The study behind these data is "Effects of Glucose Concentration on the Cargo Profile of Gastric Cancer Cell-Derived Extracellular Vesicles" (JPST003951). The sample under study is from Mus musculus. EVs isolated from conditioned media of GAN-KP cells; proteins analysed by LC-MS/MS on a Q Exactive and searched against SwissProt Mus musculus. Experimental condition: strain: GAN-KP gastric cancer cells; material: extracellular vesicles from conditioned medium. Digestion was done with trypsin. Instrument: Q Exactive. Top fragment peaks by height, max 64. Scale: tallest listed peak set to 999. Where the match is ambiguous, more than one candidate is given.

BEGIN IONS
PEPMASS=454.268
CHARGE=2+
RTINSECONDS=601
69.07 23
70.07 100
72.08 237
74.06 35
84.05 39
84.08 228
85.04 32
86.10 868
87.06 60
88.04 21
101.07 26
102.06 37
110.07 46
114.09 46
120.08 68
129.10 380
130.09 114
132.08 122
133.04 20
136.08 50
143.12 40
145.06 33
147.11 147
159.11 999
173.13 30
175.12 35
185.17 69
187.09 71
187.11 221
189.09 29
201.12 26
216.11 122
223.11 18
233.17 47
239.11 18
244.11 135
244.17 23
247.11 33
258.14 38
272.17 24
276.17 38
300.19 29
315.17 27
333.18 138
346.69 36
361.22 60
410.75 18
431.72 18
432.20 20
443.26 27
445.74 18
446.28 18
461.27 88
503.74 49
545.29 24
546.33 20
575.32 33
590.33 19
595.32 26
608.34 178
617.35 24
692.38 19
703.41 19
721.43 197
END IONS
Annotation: y1 147.11, y3 333.18, y4 461.27, y5 608.34, y6 721.43, y6++ 361.22, y7++ 410.75, b2 187.11, b3 300.19, y1-H2O 129.10, y1-NH3 130.09, y2-H2O 258.14, y3-H2O 315.17, y4-H2O 443.26, y5-H2O 590.33, y6-H2O 703.41, a2 159.11, internal-FK 276.17, internal-IFKG 446.28, imm V 72.08, imm E-H2O 84.05, imm K-NH3 84.08, imm L/I 86.10, imm E 102.06, imm F 120.08
Best hit: SVIFKGEK
Confidence: 99%
PTMs: none
Theoretical neutral mass: 906.5175 Da
Share of listed intensity explained: 72%
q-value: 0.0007
Protein match: Nephronectin (Npnt, Q91V88)
Residues: 534-541
Species: Mus musculus
Precursor neutral mass: 906.521 Da
Residues the ladder does not order: G6-E7